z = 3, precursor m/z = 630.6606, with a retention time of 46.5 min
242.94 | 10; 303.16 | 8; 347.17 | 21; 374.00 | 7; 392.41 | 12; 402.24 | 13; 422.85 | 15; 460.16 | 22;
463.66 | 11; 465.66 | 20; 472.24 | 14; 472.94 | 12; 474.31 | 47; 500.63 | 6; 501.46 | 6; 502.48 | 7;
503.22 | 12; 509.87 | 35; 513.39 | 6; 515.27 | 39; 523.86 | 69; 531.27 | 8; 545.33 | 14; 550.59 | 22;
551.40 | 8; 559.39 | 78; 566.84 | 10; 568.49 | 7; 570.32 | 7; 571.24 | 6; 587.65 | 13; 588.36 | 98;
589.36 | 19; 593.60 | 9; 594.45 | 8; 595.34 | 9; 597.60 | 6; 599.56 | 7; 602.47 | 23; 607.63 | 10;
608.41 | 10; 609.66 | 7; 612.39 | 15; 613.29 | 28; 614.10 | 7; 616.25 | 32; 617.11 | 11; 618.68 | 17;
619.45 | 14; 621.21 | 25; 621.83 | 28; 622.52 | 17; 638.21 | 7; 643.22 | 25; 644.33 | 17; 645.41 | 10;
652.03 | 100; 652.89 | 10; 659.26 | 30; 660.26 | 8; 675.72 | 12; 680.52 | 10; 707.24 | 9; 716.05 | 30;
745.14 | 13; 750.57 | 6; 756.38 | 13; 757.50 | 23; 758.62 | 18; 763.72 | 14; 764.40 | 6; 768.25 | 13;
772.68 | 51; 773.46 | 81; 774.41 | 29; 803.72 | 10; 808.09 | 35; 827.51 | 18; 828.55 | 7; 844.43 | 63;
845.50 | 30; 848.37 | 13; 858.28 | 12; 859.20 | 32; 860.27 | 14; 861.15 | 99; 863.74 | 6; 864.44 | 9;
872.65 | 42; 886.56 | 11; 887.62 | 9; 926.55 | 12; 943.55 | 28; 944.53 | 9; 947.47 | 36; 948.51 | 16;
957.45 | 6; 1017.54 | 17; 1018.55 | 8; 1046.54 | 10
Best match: GRELNYDVVANAGALAEK, 99%
Modifications: none; Elemental formula: C81H132N24O28; Calculated mass: 1888.9643 Da; Explained intensity: 50%; Backbone bonds with an ion: 11 of 17; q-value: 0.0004; Residues the ladder does not order: G1-D7
Ion assignments: {"347.17": "y3+", "422.85": "y9++", "460.16": "y4+", "472.24": "y10++", "474.31": "b8++", "523.86": "b9++", "531.27": "y5+", "559.39": "b10++", "588.36": "y6+", "589.36": "y6+ 13C", "616.25": "b11++", "652.03": "b12++", "659.26": "y7+", "660.26": "y7+ 13C", "680.52": "b13++", "716.05": "b14++", "756.38": "y8-NH3+", "772.68": "b15++", "773.46": "y8+", "808.09": "b16++", "844.43": "y9+", "845.50": "y9+ 13C", "848.37": "b7+", "872.65": "b17++", "943.55": "y10+", "944.53": "y10+ 13C", "947.47": "b8+", "948.51": "b8+ 13C", "1046.54": "b9+"}

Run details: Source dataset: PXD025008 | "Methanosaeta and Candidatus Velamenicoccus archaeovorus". Metaproteomics of a methanogenic limonene-degrading enrichment culture containing Methanosaeta and the Omnitrophica (OP3) epibiont Candidatus Velamenicoccus archaeovorus, to study its predatory metabolism. Two replicate cultures were split by differential centrifugation into three cell fractions (10kS cells, 100S aggregates, 100S cells), each separated by SDS-PAGE into 10 gel slices. Proteolytic enzyme: trypsin. The mass spectrometer used was LTQ Orbitrap Velos, with CID as the fragmentation method. Fragments were measured at unit resolution, so match them within 0.5 m/z.